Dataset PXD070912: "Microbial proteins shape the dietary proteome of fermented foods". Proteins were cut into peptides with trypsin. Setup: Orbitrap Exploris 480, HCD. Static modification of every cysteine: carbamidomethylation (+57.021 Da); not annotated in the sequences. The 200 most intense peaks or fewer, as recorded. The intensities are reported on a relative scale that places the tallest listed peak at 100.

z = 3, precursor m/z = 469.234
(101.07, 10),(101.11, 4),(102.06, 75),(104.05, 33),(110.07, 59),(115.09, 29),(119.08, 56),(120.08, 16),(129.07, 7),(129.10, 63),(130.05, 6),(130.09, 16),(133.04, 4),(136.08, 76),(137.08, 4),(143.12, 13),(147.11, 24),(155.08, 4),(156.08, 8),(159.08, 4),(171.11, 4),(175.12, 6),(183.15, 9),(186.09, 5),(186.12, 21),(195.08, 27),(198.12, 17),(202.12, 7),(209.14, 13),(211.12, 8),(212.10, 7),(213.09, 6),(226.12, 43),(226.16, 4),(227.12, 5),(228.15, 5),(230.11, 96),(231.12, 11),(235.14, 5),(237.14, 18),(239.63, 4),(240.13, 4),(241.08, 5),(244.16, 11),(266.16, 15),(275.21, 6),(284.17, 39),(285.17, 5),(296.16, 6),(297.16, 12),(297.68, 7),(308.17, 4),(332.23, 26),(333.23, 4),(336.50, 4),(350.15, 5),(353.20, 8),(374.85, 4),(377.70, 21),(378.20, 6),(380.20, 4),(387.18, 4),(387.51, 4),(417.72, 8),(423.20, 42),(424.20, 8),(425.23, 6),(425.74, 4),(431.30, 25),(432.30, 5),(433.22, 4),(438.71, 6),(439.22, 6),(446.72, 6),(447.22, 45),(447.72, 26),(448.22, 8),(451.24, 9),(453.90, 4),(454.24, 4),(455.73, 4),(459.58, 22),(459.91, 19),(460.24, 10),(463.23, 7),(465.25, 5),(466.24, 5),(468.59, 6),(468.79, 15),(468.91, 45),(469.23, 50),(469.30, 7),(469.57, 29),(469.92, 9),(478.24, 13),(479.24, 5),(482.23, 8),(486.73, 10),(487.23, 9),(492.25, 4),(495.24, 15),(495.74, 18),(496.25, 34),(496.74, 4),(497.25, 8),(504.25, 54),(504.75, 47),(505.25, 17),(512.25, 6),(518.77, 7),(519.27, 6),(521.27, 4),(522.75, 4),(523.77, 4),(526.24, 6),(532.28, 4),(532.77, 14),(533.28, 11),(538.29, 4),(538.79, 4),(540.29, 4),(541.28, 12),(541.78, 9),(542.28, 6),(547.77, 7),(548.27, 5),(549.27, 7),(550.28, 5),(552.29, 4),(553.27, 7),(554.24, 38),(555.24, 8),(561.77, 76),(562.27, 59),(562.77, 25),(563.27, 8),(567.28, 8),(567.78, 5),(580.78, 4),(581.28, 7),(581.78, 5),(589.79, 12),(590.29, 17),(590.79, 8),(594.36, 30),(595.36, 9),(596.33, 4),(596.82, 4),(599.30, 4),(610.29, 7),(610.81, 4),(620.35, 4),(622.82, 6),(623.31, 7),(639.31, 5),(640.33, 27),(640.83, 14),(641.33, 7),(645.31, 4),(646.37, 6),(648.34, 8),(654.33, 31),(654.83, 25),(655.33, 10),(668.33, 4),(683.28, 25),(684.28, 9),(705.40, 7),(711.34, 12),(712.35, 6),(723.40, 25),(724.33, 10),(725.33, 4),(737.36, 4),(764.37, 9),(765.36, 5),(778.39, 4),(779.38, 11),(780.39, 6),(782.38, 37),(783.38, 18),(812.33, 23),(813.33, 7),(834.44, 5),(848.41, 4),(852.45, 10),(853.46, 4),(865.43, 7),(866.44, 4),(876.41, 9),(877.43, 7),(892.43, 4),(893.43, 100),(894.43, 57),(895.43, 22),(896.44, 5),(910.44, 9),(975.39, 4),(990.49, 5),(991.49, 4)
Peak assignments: y1 +K = 147.11 | y2 +K = 275.21 | y3 +G = 332.23 | y4 +V = 431.30 | y5 +Y = 594.36 | y5++ = 297.68 | y6 +E = 723.40 | y7 +E = 852.45 | y8++ +M = 492.25 | b2 +HV = 237.14 | b3 +A = 308.17 | b4 +D = 423.20 | b4++ = 212.10 | b5 +M = 554.24 | b6 +E = 683.28 | b7 +E = 812.33 | b8 +Y = 975.39 | y1-H2O = 129.10 | y1-NH3 = 130.09 | y6-H2O = 705.40 | y6-H2O++ = 353.20 | y7-H2O = 834.44 | y7-H2O++ = 417.72 | a2 = 209.14 | a5 = 526.24 | immonium K = 101.11 | immonium E = 102.06 | immonium M = 104.05 | immonium H = 110.07 | immonium Y = 136.08 | immonium Y iso1 = 137.08 | y3 iso1 = 333.23 | b4 iso1 = 424.20 | y4 iso1 = 432.30 | b5 iso1 = 555.24 | b6 iso1 = 684.28 | b7 iso1 = 813.33 | y7 iso1 = 853.46
Leading candidate: HVADMEEYVGKK
Conf.: 99%
Alternatives: -
Modified residues: none | Monoisotopic mass: 1404.6708 Da | Residues whose order the peaks leave open: H1-V2
Looks chimeric with: TQPGKEHVMNPLPQATNPDHK [z=5] - b2 = 230.11 | y2 = 284.17 | y4 = 496.25 | y5 = 610.29 | y6 = 711.34 | y7 = 782.38 | y8 = 910.44